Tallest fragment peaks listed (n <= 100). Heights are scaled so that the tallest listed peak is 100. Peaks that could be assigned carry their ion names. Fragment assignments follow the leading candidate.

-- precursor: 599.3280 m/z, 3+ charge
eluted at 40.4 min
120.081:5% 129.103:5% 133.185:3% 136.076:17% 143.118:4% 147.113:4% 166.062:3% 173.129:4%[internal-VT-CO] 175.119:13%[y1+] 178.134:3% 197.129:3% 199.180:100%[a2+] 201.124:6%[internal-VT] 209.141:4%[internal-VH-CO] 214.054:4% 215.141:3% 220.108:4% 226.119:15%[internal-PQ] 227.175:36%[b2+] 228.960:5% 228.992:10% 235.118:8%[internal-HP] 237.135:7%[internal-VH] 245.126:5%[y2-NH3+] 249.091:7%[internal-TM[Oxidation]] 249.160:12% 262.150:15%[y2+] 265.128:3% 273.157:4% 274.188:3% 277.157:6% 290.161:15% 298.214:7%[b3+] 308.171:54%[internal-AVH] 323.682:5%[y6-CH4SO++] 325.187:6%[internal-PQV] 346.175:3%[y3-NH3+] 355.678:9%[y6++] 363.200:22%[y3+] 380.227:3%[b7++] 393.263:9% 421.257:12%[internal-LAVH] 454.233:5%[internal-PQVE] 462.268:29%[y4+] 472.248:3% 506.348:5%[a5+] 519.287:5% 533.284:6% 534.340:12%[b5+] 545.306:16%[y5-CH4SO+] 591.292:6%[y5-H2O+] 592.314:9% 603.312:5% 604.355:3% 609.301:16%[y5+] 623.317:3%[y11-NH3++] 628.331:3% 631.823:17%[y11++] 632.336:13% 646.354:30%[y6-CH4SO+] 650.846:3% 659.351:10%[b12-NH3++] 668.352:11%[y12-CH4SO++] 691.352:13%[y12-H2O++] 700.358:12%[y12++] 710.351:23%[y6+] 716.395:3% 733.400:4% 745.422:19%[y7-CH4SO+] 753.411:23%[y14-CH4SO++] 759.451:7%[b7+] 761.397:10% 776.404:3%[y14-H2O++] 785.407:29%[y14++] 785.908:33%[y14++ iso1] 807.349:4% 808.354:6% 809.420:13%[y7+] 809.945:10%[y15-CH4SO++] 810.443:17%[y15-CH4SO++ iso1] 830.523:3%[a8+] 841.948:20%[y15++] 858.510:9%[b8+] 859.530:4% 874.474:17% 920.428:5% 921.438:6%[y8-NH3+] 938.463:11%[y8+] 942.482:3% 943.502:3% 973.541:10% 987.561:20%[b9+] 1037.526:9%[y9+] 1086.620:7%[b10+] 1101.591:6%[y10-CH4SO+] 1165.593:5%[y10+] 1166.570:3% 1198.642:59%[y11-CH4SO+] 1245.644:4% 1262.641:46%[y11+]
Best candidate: LLAVHPQVEVTM[Oxidation]VTSR
Confidence: secure, 99%
Other contenders: -
Calculated monoisotopic mass: 1794.9662 Da | Precursor error: -2.2 ppm | Bond coverage: 15 of 15 | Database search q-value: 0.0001 | Measured neutral mass: 1794.962 Da | Residues whose order the peaks leave open: none

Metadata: Sample conditions: organism: Metallosphaera javensis; material: whole cells; treatment: none (host monoculture). Digestion: trypsin. Which instrument and fragmentation? Orbitrap Exploris 480 and HCD.